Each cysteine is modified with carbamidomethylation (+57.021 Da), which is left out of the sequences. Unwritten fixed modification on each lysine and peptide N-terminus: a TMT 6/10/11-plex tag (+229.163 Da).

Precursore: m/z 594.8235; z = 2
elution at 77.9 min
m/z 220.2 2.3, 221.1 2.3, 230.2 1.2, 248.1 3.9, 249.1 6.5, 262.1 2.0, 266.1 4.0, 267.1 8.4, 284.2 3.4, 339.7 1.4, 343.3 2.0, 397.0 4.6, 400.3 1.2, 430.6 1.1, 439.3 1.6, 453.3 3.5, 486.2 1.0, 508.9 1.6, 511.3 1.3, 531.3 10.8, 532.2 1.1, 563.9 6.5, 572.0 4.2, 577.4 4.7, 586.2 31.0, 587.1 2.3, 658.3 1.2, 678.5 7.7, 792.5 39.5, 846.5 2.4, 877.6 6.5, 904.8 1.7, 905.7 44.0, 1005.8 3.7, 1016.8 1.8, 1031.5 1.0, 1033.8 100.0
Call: LGMFNIQH
Match confidence: secure
Other candidates: -
Precursor error: +0.0 ppm | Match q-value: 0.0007 | Peptide ends: one end was not made by the enzyme | Order not fixed by the main ion series: G2-M3
Peaks accounted for: y2-H2O 266.1, y2-NH3 267.1, y2 284.2, b3 531.3, b3 isotope 532.2, parent-H2O++ 586.2, b4 678.5, b5 792.5, y7 846.5, a6 877.6, b6 905.7, a7 1005.8, b7 1033.8

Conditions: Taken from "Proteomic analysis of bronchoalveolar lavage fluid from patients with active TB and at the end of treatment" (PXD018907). This one is from Homo sapiens. Conditions of this sample: material: bronchoalveolar lavage fluid supernatant; mixed groups: active TB pretreatment and end of treatment in one TMT set; extract: albumin and IgG depleted, C18 StageTip fractionated peptides; fraction: fraction 8. Proteins were proteolysed with trypsin. The measurements used Orbitrap Fusion Lumos as the mass spectrometer and CID for fragmentation. Fragment tolerance: 0.5 m/z.